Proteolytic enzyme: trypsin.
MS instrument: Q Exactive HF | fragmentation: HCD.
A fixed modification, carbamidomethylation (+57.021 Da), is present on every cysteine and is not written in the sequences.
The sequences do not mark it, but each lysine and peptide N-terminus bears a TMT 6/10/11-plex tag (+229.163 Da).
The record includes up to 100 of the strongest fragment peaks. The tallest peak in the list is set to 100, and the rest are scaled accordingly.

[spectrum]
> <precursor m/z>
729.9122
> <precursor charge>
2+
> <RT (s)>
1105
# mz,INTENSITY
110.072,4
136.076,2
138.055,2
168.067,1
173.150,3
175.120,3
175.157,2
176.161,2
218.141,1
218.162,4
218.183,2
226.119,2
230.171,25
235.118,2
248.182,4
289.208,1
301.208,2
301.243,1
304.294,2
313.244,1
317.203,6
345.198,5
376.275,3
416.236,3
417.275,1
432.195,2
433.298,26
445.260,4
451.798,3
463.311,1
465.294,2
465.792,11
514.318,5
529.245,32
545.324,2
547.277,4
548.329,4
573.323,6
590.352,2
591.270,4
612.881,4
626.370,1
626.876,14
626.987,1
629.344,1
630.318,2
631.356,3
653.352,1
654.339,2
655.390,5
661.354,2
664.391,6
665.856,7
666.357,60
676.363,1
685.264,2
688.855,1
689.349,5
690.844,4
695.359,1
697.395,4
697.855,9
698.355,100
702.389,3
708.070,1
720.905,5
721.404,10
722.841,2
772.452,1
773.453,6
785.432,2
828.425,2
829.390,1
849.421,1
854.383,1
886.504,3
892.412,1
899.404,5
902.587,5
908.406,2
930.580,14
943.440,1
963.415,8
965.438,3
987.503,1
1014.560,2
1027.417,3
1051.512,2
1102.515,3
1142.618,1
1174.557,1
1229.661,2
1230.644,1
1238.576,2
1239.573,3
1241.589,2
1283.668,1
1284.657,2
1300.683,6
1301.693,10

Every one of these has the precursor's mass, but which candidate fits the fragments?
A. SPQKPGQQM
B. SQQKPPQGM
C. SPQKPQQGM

Candidate B: SQQKPPQGM.

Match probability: 0.99
Assigned peaks: y5 = 529.245, whole tag = 230.171, b4 = 930.580, b7++ = 626.876, b4++ = 465.792, parent-NH3++ = 721.404, b3 = 573.323, b1 = 317.203, a4 = 902.587, b8++ = 655.390, b5++ = 514.318, parent-H2O++ = 720.905, b2 = 445.260, y6 = 886.504, y4 = 432.195, y7 = 1014.560, a3 = 545.324, a1 = 289.208, y8 = 1142.618